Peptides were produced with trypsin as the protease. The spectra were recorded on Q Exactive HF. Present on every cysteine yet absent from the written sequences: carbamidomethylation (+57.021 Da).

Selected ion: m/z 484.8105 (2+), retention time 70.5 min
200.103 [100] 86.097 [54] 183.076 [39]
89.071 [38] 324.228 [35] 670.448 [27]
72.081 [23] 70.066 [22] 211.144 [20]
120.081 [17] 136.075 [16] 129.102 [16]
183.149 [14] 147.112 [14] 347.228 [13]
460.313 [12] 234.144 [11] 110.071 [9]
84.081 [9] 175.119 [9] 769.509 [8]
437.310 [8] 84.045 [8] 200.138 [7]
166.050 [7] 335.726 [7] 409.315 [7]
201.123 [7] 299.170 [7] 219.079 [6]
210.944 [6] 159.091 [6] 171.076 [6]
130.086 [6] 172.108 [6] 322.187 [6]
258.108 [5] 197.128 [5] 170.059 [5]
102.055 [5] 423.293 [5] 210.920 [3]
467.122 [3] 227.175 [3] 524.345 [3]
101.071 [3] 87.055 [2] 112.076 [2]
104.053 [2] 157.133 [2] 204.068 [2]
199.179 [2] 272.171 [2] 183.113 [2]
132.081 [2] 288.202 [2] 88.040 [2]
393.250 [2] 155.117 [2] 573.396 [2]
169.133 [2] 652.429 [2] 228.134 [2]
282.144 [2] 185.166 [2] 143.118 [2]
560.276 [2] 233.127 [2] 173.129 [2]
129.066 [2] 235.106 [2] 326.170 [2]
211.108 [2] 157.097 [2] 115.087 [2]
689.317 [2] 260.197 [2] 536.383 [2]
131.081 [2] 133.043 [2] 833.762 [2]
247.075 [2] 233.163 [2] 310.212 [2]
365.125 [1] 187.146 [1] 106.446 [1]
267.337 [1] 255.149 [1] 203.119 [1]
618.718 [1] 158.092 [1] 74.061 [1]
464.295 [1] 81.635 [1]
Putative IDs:
  AQVPILLSK, probability 0.99
Molecular formula: C45H81N11O12; Calculated monoisotopic mass: 967.6066 Da; Precursor mass error: -0.2 ppm; Intensity explained: 69%; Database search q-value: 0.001; Neutral mass: 967.606 Da; Residues whose order the peaks leave open: A1-Q2
Peak assignments:
y1 147.11
y2 234.14
y3 347.23
y4 460.31
y5 573.40
y6 670.45
y6++ 335.73
y7 769.51
b2 200.10
b3 299.17
y1-H2O 129.10
y1-NH3 130.09
b2-NH3 183.08
b3-NH3 282.14
a2 172.11
VP-CO internal 169.13
LS-CO internal 173.13
LS-H2O internal 183.11
PI-CO internal 183.15
VP internal 197.13
IL-CO internal 199.18
QV-CO internal 200.14
LS internal 201.12
PI internal 211.14
IL internal 227.18
QV internal 228.13
VPI internal 310.21
PIL internal 324.23
VPIL internal 423.29
PILL internal 437.31
PILLS internal 524.35
imm(P) 70.07
imm(V) 72.08
imm(Q-NH3) 84.05
imm(K-NH3) 84.08
imm(L/I) 86.10
imm(Q) 101.07